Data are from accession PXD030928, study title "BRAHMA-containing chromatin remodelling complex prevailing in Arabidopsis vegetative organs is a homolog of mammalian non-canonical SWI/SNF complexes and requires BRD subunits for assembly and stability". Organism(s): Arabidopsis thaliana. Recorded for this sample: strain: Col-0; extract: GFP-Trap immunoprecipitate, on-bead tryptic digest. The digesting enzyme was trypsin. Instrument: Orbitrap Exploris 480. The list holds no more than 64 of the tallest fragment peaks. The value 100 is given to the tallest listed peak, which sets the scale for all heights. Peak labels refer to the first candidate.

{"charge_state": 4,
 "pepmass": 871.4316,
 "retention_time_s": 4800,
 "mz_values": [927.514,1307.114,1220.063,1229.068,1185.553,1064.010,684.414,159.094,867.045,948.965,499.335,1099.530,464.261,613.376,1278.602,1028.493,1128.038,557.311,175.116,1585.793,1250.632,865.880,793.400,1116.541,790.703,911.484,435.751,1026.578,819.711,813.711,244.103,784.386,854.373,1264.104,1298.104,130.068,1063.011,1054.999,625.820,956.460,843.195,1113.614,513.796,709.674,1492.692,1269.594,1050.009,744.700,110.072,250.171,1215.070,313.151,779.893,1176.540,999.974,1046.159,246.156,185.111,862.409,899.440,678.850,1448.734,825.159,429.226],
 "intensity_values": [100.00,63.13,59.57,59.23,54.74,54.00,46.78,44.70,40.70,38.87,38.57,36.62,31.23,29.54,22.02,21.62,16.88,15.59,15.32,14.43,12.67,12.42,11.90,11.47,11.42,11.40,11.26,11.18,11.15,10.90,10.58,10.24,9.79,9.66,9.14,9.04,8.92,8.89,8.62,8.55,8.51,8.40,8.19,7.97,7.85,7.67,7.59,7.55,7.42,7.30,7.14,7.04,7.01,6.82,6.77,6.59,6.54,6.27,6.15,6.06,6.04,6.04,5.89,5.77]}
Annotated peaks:
y1+	175.116
y4+	499.335
y4++	250.171
y5+	613.376
y6+	684.414
y7++	435.751
y8+	927.514
y8++	464.261
y9+	1026.578
y9++	513.796
y10+	1113.614
y10++	557.311
y12+++	429.226
y13++	678.850
b7+	911.484
b10+	1250.632
b10++	625.820
b12+	1448.734
b13+	1585.793
b13++	793.400
b15++	899.440
b16++	956.460
b17++	999.974
b18++	1028.493
b19++	1064.010
b19+++	709.674
b20++	1099.530
b21++	1128.038
b22++	1185.553
b22+++	790.703
b23++	1229.068
b23+++	819.711
b24++	1278.602
b25++	1307.114
b28++	1492.692
b13-H2O++	784.386
b19-H2O++	1054.999
b22-H2O++	1176.540
b23-H2O++	1220.063
b24-H2O++	1269.594
b25-H2O++	1298.104
immonium H	110.072
immonium W	159.094
Call: LAQQQRWPNQPTHPN[+0.9840]NSGAAGDSVGWANPVKR (70%); or LAQQQRWPNQPTHPNN[+0.9840]SGAAGDSVGWANPVKR (15%)
Too few site-determining ions to place the modification firmly.
Measured neutral mass: 3481.697 Da